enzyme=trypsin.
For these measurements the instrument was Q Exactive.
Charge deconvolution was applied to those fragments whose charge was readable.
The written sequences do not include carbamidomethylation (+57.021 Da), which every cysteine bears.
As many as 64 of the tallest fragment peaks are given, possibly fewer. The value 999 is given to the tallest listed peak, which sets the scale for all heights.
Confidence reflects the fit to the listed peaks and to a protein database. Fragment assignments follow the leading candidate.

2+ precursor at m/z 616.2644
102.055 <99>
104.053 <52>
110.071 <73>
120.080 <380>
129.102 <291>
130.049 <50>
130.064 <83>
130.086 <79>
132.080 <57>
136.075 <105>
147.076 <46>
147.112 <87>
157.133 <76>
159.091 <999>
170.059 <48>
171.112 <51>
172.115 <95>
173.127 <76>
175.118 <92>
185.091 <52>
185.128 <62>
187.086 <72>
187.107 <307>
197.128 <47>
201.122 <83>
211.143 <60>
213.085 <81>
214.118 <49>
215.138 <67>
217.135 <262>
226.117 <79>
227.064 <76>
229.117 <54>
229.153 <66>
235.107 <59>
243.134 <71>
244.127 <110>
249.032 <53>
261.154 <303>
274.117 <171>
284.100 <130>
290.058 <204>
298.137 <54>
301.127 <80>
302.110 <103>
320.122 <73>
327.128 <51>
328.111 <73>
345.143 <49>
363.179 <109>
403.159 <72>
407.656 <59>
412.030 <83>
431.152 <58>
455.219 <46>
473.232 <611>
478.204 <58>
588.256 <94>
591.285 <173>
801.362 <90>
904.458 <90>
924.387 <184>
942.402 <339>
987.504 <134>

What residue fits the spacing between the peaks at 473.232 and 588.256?
The gap comes to 115.024. The residue that fits is aspartate (D), residue mass 115.027.

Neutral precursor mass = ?
With 1.00728 as the proton mass, (m/z − 1.00728) × 2 = 1230.514 Da.

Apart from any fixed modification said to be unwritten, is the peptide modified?
Yes. On the peptide: acetylation on the N-terminus.

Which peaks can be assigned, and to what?
102.06 -> a1 | 129.10 -> y1-H2O | 130.05 -> b1 | 130.09 -> y1-NH3 | 147.11 -> y1 | 159.09 -> immonium W | 227.06 -> b2-H2O | 244.13 -> y2-NH3 | 261.15 -> y2 | 327.13 -> internal PDN | 328.11 -> internal DPD | 403.16 -> a3 | 431.15 -> b3 | 455.22 -> y4-H2O | 473.23 -> y4 | 588.26 -> y5 | 801.36 -> y7

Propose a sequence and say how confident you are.
1. (+42.01)-SDWNVDPDNK [99%]

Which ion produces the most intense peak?
Peak m/z 159.091 -> immonium W: the immonium ion of tryptophan.

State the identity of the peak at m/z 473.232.
The signal at m/z 473.232 corresponds to y4, namely the last 4 residues (PDNK), charge 1+.

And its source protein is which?
GTPase-activating protein (DASC09_027730, A0AAV5QKQ3, Saccharomycopsis crataegensis), residues 2 to 11.